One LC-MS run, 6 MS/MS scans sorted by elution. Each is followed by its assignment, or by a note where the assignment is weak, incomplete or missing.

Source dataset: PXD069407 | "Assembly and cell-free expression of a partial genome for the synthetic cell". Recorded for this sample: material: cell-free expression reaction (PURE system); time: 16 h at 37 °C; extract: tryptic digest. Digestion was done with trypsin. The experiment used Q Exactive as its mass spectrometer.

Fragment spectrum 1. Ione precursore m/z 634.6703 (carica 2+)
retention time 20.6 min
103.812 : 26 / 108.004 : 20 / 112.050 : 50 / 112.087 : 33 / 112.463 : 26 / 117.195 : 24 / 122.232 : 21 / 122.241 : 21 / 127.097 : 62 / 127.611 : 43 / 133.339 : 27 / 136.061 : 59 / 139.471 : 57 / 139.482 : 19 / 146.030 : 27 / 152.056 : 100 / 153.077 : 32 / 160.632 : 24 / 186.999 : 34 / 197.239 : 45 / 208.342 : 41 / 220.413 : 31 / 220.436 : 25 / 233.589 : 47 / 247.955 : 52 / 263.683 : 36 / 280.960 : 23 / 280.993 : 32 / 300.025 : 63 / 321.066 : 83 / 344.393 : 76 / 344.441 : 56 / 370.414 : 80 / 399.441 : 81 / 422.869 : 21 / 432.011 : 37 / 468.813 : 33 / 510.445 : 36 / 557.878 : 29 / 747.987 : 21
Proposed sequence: not identified

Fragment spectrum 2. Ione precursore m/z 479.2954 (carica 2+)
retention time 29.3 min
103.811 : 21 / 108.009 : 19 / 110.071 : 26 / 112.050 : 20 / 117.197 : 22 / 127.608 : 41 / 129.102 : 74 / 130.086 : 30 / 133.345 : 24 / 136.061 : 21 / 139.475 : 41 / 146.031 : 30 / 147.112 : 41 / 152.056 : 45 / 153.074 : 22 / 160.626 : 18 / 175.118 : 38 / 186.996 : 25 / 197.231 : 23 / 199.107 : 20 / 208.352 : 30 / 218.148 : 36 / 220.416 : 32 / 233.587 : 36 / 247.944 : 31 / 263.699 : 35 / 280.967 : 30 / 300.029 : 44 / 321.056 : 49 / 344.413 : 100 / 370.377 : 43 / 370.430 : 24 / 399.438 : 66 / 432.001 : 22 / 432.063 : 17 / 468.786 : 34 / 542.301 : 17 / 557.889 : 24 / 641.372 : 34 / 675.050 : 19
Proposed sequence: KAVERVGAK
Probability correct: 35%
Alternatives: none in contention
Peak identities: 129.102 is y1-H2O, 147.112 is y1, 218.148 is y2, 641.372 is y6-H2O, 130.086 is y1-NH3

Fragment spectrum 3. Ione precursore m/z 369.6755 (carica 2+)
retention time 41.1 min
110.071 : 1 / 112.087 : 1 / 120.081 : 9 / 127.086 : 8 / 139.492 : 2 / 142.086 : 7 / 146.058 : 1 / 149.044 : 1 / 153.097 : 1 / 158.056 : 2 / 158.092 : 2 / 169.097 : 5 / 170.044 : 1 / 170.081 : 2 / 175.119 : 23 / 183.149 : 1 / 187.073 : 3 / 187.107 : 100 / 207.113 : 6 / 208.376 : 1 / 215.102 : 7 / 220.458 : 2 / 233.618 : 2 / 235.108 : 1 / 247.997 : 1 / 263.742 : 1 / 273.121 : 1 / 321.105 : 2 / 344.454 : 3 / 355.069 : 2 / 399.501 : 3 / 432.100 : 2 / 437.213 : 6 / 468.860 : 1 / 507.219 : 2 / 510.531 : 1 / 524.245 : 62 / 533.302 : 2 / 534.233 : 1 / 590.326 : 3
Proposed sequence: no reliable match

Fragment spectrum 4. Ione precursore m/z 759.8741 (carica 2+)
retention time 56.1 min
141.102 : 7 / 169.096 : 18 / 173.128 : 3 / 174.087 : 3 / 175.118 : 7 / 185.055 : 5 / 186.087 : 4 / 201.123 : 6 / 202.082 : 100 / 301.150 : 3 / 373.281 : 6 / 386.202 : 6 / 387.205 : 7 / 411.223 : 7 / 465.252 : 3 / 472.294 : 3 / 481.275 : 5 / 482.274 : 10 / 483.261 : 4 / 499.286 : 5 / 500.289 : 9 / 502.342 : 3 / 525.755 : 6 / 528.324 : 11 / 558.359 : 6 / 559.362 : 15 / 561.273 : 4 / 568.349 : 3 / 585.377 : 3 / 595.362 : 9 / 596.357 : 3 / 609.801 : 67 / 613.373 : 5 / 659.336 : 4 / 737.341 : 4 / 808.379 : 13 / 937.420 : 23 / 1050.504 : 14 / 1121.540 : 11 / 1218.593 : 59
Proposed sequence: no confident match

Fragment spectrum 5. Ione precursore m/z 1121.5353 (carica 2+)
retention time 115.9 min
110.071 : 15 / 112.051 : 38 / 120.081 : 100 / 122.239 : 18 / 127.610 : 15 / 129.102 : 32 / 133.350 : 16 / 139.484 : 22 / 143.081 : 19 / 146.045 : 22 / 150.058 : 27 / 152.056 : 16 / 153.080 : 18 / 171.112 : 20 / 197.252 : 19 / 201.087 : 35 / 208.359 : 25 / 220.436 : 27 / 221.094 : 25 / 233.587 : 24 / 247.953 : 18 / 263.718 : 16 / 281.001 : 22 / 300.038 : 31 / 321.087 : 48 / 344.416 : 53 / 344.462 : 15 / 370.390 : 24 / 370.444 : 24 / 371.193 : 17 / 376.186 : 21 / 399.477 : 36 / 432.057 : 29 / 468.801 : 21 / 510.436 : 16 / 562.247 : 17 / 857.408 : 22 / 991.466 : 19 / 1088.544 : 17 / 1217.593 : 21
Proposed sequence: unknown

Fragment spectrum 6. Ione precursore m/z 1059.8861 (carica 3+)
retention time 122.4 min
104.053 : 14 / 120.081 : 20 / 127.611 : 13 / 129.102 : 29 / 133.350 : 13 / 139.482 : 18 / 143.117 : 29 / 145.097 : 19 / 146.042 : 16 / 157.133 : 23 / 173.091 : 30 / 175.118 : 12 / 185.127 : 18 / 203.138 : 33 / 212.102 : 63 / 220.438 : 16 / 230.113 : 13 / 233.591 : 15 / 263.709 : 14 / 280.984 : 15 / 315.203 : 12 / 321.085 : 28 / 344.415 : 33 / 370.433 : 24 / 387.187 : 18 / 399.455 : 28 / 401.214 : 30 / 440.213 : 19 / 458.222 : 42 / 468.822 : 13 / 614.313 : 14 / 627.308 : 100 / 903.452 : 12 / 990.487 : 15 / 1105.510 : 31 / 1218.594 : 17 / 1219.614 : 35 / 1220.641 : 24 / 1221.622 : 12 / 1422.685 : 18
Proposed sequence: no confident match